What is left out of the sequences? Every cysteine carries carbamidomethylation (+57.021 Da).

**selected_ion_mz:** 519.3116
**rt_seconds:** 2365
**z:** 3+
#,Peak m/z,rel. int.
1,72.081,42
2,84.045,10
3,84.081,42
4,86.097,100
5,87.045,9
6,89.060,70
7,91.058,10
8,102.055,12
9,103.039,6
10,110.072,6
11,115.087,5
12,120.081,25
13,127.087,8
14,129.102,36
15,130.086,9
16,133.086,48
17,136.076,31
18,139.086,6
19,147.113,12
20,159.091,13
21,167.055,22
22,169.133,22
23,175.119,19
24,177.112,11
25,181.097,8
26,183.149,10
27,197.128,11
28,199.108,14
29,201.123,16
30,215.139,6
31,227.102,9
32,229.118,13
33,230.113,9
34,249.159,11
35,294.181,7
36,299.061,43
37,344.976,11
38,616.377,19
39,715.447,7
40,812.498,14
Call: LYKEPIPVTQLVR
Estimated confidence: 0.90
Precursor mass error: -0.3 ppm
Intensity explained: 39%
Bond coverage: 4 of 12
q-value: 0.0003
Observed mass: 1554.913 Da
Peak labels: [(175.119, "y1"), (616.377, "y5"), (715.447, "y6"), (812.498, "y7"), (249.159, "a2"), (72.081, "immonium V"), (84.045, "immonium E-18"), (84.081, "immonium K-17"), (86.097, "immonium L/I"), (102.055, "immonium E"), (136.076, "immonium Y")]

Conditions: Proteins were subjected to digestion with trypsin. Precursors were fragmented using HCD.